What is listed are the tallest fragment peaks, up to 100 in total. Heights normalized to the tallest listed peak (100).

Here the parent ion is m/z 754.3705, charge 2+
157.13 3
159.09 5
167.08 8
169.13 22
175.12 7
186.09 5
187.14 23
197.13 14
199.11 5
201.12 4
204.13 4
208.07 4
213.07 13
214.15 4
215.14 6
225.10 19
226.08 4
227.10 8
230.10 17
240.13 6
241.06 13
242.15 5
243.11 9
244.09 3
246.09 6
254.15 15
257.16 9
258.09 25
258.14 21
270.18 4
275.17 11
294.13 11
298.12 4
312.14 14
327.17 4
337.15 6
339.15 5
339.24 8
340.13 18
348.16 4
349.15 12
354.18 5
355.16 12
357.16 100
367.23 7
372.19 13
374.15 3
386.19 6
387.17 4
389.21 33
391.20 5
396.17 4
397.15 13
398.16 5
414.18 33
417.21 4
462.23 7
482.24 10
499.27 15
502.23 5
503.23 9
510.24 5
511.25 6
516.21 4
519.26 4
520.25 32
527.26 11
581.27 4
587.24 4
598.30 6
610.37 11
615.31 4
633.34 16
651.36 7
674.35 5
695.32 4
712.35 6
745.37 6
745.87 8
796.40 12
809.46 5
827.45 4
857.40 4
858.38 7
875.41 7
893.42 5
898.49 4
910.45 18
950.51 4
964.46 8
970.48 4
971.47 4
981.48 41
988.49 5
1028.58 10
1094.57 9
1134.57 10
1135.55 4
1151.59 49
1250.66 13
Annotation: 357.16 b3+; 1151.59 y10+; 981.48 y8+; 414.18 b4+; 389.21 y3+; 520.25 y4+; 258.09 b2+; 169.13 PV-CO internal; 258.14 y2-NH3+; 910.45 y7+; 230.10 a2+; 633.34 y5+; 499.27 a5+; 254.15 PVG internal; 197.13 PV internal; 1250.66 y11+; 372.19 y3-NH3+; 349.15 ANY internal; 796.40 y6+; 527.26 b5+; 275.17 y2+; 1134.57 y10-NH3+; 257.16 y2-H2O+; 243.11 NQ internal; 503.23 y4-NH3+; 1094.57 y9+; 745.87 precursor-NH3++; 964.46 y8-NH3+; 858.38 b8-NH3+; 462.23 IANY internal; 367.23 PVGI internal; 875.41 b8+; 745.37 precursor-H2O++; 386.19 a4+; 598.30 b6+; 712.35 b7+; 246.09 MN internal; 339.15 b3-H2O+; 186.09 AN internal; 242.15 GIA internal; 391.20 NYL internal; 988.49 b9+; 674.35 y12++; 893.42 y7-NH3+; 857.40 b8-H2O+; 396.17 b4-H2O+; 695.32 b7-NH3+; 971.47 b9-NH3+; 270.18 VGI internal; 970.48 b9-H2O+; 374.15 MNQ internal
Top hit: C(+57.02)PVGIANYLMNQK
Probability: 0.99
PTMs: carbamidomethylation on C1; Calculated mass: 1506.7323 Da; Precursor error: -3.9 ppm; Matched intensity: 67%; Bonds covered: 11 of 12; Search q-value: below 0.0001; Protein's organism: Ruegeria pomeroyi

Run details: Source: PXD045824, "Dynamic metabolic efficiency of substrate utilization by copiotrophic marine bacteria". Species listed for the study: Alteromonas macleodii and Ruegeria pomeroyi DSS-3. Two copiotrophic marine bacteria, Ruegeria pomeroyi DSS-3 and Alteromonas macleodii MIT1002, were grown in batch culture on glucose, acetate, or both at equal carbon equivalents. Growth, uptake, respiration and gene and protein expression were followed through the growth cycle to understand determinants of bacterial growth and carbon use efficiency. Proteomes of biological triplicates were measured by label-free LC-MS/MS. Sample details: strain: DSS-3; material: cells; medium: acetate. Protease for the digest: trypsin. MS/MS acquired on Orbitrap Fusion.